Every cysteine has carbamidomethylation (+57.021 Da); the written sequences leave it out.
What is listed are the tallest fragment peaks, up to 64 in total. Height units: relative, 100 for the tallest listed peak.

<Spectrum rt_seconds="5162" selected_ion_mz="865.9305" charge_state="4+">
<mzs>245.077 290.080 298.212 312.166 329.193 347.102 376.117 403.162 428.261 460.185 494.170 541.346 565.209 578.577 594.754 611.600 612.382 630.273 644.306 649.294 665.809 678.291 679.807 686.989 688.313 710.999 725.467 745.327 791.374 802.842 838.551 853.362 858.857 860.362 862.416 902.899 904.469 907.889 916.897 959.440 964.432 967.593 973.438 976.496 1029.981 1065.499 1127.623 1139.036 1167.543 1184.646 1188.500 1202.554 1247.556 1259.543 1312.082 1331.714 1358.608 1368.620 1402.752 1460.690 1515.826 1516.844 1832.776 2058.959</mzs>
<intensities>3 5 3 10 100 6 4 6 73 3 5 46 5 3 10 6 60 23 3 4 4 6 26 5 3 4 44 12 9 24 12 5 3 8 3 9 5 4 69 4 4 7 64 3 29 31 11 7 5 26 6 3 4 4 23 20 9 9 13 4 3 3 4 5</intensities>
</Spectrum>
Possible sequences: {"AVQDHHGN[+0.9840]GGVDAVMDEVLIAFGCEILAIVPGR": "moderate"}
Neutral mass: 3459.693 Da
Assigned peaks: {"245.077": "internal DE", "290.080": "internal CE", "298.212": "internal LIA", "312.166": "y3-NH3", "329.193": "y3", "347.102": "internal GCE", "376.117": "internal MDE", "403.162": "internal CEI", "428.261": "y4", "460.185": "internal GCEI", "494.170": "internal FGCE", "541.346": "y5", "578.577": "b17^3", "594.754": "b12^2", "611.600": "b18^3", "612.382": "y6", "630.273": "b13^2", "649.294": "b19^3", "679.807": "b14^2", "686.989": "b20^3", "688.313": "b6", "725.467": "y7", "802.842": "b16^2", "838.551": "y8", "858.857": "b17-NH3^2", "860.362": "b8", "907.889": "b18-H2O^2", "916.897": "b18^2", "964.432": "b19-H2O^2", "967.593": "y9", "973.438": "b19^2", "1029.981": "b20^2", "1065.499": "b21^2", "1127.623": "y10", "1139.036": "b22^2", "1167.543": "b23^2", "1184.646": "y11", "1188.500": "b12", "1247.556": "b24^2", "1259.543": "b13", "1312.082": "b25^2", "1331.714": "y12", "1358.608": "b14", "1368.620": "b26^2", "1402.752": "y13", "1460.690": "b28^2", "1515.826": "y14", "1832.776": "b18", "2058.959": "b20"}

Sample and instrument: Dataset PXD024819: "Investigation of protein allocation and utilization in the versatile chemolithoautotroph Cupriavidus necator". In terms of species, the sample is from Cupriavidus necator H16. Experimental condition: strain: H16 (DSM 428); genome: GCA_000009285.2; material: whole cells; setting: chemostat steady state; medium: minimal medium, ammonium limitation (fructose carbon source); dilution rate: 0.20 per hour. Digest: trypsin. MS2 spectra: HCD, acquired on Q Exactive HF.